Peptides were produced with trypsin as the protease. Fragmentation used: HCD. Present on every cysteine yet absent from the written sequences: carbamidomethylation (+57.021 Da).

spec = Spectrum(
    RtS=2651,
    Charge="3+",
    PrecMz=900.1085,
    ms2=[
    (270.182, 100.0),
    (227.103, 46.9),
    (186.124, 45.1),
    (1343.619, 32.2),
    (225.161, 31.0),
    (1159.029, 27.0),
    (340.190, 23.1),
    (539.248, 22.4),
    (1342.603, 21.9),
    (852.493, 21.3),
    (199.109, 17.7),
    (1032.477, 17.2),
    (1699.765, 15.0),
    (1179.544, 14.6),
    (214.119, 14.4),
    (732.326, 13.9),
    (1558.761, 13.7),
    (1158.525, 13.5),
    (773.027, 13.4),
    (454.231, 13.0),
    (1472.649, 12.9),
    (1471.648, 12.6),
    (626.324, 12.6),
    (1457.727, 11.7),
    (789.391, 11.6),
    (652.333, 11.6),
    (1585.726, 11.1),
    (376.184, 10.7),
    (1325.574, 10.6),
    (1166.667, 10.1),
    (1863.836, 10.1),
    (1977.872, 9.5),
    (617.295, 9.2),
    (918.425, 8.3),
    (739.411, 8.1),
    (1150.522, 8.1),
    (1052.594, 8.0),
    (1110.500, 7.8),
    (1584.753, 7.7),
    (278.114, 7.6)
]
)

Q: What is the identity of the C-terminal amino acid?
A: Lysine, K.

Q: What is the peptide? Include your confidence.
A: GLVLPELNYDLEYFNEHLYNDK (confidence 99%)

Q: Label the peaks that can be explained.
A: b3+ = 270.182, y18++ M+1 = 1159.029, LPE internal = 340.190, y4+ = 539.248, y10+ = 1342.603, y8+ = 1032.477, y13+ = 1699.765, y9+ = 1179.544, PELNYD internal = 732.326, y18++ = 1158.525, PELN internal = 454.231, y11+ M+1 = 1472.649, y11+ = 1471.648, y6+ = 789.391, y5+ = 652.333, y3+ = 376.184, y10-NH3+ = 1325.574, PELNY internal = 617.295, y7+ = 918.425, y12+ = 1584.753

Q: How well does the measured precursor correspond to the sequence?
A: Referenced to the computed m/z of 900.1060, the error is +2.7 ppm.